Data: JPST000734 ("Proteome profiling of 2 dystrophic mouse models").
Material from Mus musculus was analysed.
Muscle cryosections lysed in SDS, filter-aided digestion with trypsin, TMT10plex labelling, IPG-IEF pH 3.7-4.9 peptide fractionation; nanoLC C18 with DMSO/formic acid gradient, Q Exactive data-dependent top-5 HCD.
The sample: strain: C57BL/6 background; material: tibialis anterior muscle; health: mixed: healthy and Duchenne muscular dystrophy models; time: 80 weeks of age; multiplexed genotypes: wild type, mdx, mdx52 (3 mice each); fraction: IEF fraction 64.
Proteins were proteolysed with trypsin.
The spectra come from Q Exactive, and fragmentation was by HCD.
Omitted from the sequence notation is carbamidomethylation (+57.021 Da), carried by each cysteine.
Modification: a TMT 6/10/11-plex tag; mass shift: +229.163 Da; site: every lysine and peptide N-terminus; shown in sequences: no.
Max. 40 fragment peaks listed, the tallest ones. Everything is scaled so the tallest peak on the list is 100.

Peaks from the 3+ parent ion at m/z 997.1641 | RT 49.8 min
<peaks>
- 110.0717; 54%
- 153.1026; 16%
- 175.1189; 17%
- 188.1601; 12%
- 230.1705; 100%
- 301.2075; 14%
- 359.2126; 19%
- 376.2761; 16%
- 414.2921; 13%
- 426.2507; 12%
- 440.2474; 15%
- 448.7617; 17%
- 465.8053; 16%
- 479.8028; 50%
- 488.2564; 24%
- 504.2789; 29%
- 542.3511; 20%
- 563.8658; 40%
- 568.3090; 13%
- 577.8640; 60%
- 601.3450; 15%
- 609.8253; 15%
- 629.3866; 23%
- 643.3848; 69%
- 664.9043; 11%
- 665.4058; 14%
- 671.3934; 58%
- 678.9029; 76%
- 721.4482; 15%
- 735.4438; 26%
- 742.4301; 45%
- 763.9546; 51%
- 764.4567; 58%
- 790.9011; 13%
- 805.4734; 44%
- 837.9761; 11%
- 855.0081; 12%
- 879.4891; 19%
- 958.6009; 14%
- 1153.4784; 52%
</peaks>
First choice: EEIKPVMALGMVPM(ox)CSYQM(ox)ER
Assignment confidence: tentative
Other candidates: EEIKPVMALGM(ox)VPM(ox)CSYQMER (speculative); EEIKPVMALGM(ox)VPMCSYQM(ox)ER (speculative)
Localization is not certain.
Taxon: Mus musculus
Neutral mass: 2988.470 Da
Annotated peaks (best match): {"175.1189": "y1", "359.2126": "b1", "488.2564": "b2", "601.3450": "b3", "958.6009": "b4", "479.8028": "b4^2", "577.8640": "b6^2", "643.3848": "b7^2", "678.9029": "b8^2", "735.4438": "b9^2", "763.9546": "b10^2", "230.1705": "cleaved tag", "764.4567": "b10^2 13C"}